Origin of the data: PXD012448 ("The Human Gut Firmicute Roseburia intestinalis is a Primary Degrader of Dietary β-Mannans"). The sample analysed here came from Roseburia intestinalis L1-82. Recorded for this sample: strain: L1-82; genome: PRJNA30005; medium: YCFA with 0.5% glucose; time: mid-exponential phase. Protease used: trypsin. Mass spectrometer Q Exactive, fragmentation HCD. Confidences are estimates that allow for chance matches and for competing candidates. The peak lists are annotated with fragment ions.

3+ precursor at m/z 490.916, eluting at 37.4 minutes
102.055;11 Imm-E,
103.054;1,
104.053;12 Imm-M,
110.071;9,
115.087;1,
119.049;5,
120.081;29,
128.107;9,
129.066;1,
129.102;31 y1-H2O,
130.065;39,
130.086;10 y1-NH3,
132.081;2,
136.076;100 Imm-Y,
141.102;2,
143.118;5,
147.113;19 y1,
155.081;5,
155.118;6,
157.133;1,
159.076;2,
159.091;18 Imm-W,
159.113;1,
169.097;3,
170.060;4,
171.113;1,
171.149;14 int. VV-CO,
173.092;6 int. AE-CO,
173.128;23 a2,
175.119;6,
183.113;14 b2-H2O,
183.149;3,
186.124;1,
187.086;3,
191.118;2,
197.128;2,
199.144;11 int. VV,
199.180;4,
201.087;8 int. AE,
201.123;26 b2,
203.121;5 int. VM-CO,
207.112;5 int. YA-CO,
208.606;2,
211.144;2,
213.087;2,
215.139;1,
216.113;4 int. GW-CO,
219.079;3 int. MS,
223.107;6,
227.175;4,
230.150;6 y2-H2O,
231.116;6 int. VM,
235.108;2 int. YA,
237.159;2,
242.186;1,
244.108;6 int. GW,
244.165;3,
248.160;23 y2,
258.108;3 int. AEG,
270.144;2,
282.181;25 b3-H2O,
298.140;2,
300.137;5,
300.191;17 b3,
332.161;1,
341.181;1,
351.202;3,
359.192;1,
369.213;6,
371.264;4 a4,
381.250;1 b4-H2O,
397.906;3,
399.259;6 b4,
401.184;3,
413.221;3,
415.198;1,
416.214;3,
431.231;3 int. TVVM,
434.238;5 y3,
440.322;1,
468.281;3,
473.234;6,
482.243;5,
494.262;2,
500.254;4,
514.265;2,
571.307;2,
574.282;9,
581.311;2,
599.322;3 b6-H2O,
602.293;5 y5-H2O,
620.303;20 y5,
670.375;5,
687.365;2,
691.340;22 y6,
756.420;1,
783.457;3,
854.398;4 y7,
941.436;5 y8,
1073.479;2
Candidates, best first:
- VTVVMSYAEGWTK	99%
Modified residues: none
Formula: C67H103N15O20S
Bonds covered: 10 of 12
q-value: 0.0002
From protein: SH3 domain protein (RIL182_01722, C7GCC0)
Residues: 421-433
Residues the ladder does not order: V1-T2, E9-G10